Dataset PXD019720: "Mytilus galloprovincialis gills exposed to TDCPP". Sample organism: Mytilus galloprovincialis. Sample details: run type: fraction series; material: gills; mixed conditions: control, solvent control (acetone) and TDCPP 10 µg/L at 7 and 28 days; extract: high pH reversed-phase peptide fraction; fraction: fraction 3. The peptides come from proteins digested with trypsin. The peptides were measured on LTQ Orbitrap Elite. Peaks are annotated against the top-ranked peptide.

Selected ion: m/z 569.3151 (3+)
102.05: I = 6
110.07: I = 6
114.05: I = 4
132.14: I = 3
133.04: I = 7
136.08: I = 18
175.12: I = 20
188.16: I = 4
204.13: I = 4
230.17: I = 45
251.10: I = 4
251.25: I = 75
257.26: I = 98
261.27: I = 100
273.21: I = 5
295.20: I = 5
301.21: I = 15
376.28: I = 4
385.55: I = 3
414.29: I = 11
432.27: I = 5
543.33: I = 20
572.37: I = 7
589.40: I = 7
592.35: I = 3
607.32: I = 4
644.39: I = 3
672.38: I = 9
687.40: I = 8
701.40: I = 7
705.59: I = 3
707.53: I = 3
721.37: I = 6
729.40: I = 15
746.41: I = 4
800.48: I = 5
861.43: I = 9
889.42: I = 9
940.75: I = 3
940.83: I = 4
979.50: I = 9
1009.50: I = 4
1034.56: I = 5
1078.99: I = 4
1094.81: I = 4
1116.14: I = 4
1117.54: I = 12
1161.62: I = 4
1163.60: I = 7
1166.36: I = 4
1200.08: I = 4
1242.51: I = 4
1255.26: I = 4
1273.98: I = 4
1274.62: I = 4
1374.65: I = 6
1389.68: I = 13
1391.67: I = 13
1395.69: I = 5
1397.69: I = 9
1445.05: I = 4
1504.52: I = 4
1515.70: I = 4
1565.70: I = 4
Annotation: imm. E (102.05) | imm. C(cam) (133.04) | y1 (175.12) | whole tag (230.17) | a1 (273.21) | y3++ (295.20) | b1 (301.21) | b2 (414.29) | b3 (543.33) | y3-NH3 (572.37) | y3 (589.40) | b4 (672.38) | y4-NH3 (687.40) | a5 (701.40) | b5 (729.40) | y5-NH3 (800.48) | a6 (861.43) | b6 (889.42) | y7 (1034.56) | b8 (1117.54) | y8 (1163.60) | y9-H2O (1274.62)
Candidate peptides:
1. [+229.1629]-AIEEGC[+57.0215]LDGK[+229.1629]R (99%)
Modifications: a TMT 6/10/11-plex tag on the N-terminus, carbamidomethylation on C6 and a TMT 6/10/11-plex tag on K10; Matched intensity: 33%; Cleavages seen: 8 of 10; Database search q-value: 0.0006; Protein: Agmatinase (MGAL_10B027485, A0A8B6CMS6); Position in protein: 195-205; Residues the ladder does not order: L7-D8, G9-K10